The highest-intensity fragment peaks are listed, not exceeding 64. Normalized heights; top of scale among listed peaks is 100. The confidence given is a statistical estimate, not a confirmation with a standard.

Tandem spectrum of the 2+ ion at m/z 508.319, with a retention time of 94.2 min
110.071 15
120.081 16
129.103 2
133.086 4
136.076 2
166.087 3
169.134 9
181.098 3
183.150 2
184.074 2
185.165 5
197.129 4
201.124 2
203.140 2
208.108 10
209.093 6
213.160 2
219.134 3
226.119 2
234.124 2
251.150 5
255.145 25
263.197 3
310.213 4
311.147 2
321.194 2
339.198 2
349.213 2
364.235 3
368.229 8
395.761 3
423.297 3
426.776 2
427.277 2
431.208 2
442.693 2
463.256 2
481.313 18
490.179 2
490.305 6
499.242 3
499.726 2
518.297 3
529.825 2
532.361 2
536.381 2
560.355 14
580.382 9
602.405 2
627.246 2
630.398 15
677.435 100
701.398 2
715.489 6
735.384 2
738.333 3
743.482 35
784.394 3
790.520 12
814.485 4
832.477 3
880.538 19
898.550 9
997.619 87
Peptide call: QPLPVILHV (prob. 99%)
PTMs: none
Molecular formula: C49H82N12O11
Calculated monoisotopic mass: 1014.6226 Da
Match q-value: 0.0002
Protein: Activating transcription factor 7-interacting protein 1 (ATF7IP, Q6VMQ6)
Position in protein: 779-787
Neutral mass: 1014.623 Da
Fragment assignments:
255.145	y2+
368.229	y3+
481.313	y4+
580.382	y5+
677.435	y6+
790.520	y7+
395.761	y7++
226.119	b2+
898.550	b8+
208.108	b2-H2O+
209.093	b2-NH3+
321.194	b3-H2O+
518.297	b5-NH3+
630.398	b6-H2O+
743.482	b7-H2O+
880.538	b8-H2O+
169.134	int PV-CO
185.165	int VI-CO
197.129	int PV
213.160	int VI
251.150	int LH
310.213	int LPV
364.235	int ILH
423.297	int LPVI
560.355	int PVILH
110.071	imm. H

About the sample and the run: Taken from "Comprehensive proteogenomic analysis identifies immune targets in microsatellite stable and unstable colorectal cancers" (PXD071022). This one is from Homo sapiens. Sample conditions: material: primary tumor tissue (colon); clinical group: colorectal adenocarcinoma; extract: HLA class I peptides (W6/32 immunoprecipitation). Digestion: none; peptides measured without protease treatment. Spectra from Orbitrap Ascend.